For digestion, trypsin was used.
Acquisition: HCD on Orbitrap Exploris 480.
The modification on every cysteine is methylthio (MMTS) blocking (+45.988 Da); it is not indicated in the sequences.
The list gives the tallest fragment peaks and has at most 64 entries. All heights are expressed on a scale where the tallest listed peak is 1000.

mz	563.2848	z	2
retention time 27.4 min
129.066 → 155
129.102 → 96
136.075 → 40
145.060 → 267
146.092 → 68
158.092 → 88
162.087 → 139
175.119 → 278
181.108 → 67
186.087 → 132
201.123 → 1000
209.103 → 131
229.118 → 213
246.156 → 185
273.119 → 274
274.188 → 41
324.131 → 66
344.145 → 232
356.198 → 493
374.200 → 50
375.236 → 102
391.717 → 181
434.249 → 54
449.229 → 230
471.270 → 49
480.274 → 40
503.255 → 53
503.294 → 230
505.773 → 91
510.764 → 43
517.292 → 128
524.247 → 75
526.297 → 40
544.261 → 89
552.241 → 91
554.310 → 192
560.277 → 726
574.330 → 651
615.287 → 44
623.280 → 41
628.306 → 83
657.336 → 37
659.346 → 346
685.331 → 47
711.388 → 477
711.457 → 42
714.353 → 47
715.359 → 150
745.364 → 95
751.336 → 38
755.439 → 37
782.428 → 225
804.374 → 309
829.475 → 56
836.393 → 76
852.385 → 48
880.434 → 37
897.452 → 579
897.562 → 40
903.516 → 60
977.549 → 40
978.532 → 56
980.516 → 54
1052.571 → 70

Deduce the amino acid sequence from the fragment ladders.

The 2+ precursor at m/z 563.2848 corresponds to a neutral mass of 1124.555 Da.

y ions in order from the C-terminus, measured from water plus a proton (19.018):
y1 175.119: +156.101 = R
y2 274.188: +99.069 = V
y3 375.236: +101.048 = T
y4 503.294: +128.058 = Q
y5 574.330: +71.036 = A
y6 711.388: +137.058 = H
y7 782.428: +71.040 = A
y8 897.452: +115.024 = D
MH+ minus the last y ion: 228.11 = perhaps D + L/I, or E + V, or M + P (order unknown)

Reading from the N-terminal end, the b series starts at a proton (1.007):
b2 229.118: +228.111 = perhaps D + L/I, or E + V, or M + P (order unknown)
b3 344.145: +115.027 = D
b5 552.241: +208.096 = perhaps A + H (order unknown)
b6 623.280: +71.039 = A
b7 751.336: +128.056 = Q
b8 852.385: +101.049 = T
MH+ less water exceeds the last b ion by 255.17, corresponding to perhaps R + V (order unknown)

Result: [gap 228.111]DAHAQTVR, incomplete where a mass is shown.

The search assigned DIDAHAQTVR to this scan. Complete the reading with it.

228.111: DI, 228.111 by calculation
Its calculated mass is 1124.557 Da, and the precursor gives 1124.555.

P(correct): 99%
Annotated peaks: a2 at 201.12 | y5 at 574.33 | y8 at 897.45 | y6^2 at 356.20 | y6 at 711.39 | y1 at 175.12 | b3 at 344.15 | y8^2 at 449.23 | y4 at 503.29 | y7 at 782.43 | b2 at 229.12 | y7^2 at 391.72 | int AH at 209.10 | y3 at 375.24 | y9^2 at 505.77 | b5 at 552.24 | y1-NH3 at 158.09 | a5 at 524.25 | int AH-CO at 181.11 | int DAH at 324.13 | b8 at 852.39 | b6 at 623.28 | y2 at 274.19 | b7 at 751.34 | y8-NH3 at 880.43